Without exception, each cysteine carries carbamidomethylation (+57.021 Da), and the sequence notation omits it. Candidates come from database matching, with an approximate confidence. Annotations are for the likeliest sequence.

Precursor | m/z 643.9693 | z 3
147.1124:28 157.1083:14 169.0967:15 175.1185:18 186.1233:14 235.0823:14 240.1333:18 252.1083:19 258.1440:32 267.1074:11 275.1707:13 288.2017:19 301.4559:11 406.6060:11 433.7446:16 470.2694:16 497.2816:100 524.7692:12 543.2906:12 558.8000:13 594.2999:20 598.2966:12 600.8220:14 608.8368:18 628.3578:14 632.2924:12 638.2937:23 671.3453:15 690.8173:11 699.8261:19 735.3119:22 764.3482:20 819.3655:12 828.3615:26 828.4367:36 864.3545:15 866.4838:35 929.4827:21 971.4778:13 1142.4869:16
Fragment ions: 147.1124 [y1 +K], 275.1707 [y2 +Q], 735.3119 [y6], 864.3545 [y7 +E], 628.3578 [b5], 828.4367 [b7 +AE], 929.4827 [b8 +T], 598.2966 [b10++ +HE], 828.3615 [b14++], 258.1440 [y2-NH3], 175.1185 [b3-H2O++], 524.7692 [b9-H2O++], 690.8173 [b12-NH3++], 819.3655 [b14-H2O++], 638.2937 [prec-NH3+++], 543.2906 [internal PLNFA]
Candidate peptides:
  RPLNFAETHESDEEQK (probable, 90%)
Monoisotopic mass: 1928.8864 Da | Cleavages seen: 7 of 15 | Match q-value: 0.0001 | Taxon: Sparus aurata

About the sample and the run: Sample origin: Sparus aurata. Sample details: material: liver; trial: overcrowding; time: 54 days. Proteins were cut into peptides with trypsin. Instrument = Q Exactive.